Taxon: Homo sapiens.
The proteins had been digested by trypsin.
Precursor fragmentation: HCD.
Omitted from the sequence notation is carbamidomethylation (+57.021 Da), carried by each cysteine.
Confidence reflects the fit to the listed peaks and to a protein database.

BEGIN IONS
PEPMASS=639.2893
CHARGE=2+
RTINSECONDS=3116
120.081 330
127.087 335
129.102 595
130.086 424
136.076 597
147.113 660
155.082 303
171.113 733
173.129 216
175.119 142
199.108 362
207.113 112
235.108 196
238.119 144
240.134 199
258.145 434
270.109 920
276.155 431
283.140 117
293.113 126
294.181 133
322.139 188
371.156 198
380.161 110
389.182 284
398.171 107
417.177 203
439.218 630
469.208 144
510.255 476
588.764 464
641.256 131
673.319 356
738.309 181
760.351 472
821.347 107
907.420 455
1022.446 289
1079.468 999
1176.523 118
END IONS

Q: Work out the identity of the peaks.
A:
147.113 y(1) +K
276.155 y(2) +Q(+0.98)
439.218 y(3) +Y
510.255 y(4) +A
673.319 y(5) +Y
760.351 y(6) +S
907.420 y(7) +F
1022.446 y(8) +D
1079.468 y(9) +G
1176.523 y(10) +P
588.764 y(10)^2
199.108 b(2) +TP
371.156 b(4) +GD
129.102 y(1)-H2O
130.086 y(1)-NH3
258.145 y(2)-H2O
238.119 b(3)-H2O
821.347 b(8)-H2O
171.113 a(2)
127.087 internal PG-CO
155.082 internal PG
207.113 internal FS-CO
235.108 internal FS
270.109 internal PGD
293.113 internal YQ(+0.98)
322.139 internal SYA
380.161 internal FSY-H2O
398.171 internal FSY
417.177 internal PGDF
469.208 internal FSYA
120.081 imm F
136.076 imm Y

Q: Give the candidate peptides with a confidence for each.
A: TPGDFSYAYQ(+0.98)K, 99%

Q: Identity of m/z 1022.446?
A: The peak at m/z 1022.446 comes from y(8), that is, the last 8 residues (DFSYAYQK), charge 1+.